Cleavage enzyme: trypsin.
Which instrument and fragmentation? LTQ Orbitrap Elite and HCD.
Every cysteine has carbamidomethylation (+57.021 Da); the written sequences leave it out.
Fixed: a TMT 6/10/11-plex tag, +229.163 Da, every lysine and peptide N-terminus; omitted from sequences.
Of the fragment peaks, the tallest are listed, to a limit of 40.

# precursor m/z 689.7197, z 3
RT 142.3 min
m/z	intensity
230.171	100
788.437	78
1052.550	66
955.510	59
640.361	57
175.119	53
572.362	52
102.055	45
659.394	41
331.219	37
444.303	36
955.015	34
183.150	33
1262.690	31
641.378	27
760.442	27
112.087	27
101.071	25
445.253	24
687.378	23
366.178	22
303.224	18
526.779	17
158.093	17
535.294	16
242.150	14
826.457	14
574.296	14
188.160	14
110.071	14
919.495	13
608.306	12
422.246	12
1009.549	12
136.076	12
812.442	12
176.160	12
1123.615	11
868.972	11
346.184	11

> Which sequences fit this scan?
TLQSEPLPERLEVNGR
Match confidence: 0.99
Other candidates: nothing close

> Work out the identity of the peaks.
175.119,y(1)
346.184,y(3)
445.253,y(4)
574.296,y(5)
687.378,y(6)
422.246,y(7)^2
535.294,y(9)^2
640.361,y(11)^2
868.972,y(15)^2
331.219,b(1)
444.303,b(2)
572.362,b(3)
659.394,b(4)
788.437,b(5)
158.093,y(1)-NH3
826.457,y(7)-NH3
1052.550,y(9)-NH3
526.779,y(9)-NH3^2
1262.690,y(11)-NH3
641.378,b(4)-H2O
303.224,a(1)
760.442,a(5)
242.150,LQ internal
101.071,Imm-Q
102.055,Imm-E
112.087,Imm-R-NH3
230.171,intact tag

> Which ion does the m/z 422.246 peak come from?
Identity of m/z 422.246: y(7)^2 - the last 7 residues (RLEVNGR), charge 2+.

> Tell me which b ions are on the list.
b1, b2, b3, b4 and b5.

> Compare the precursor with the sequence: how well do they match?
Using the theoretical m/z of 689.7180, one obtains an error of +2.4 ppm.

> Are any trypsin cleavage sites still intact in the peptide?
Cleavage did not occur after R10; the total is 1.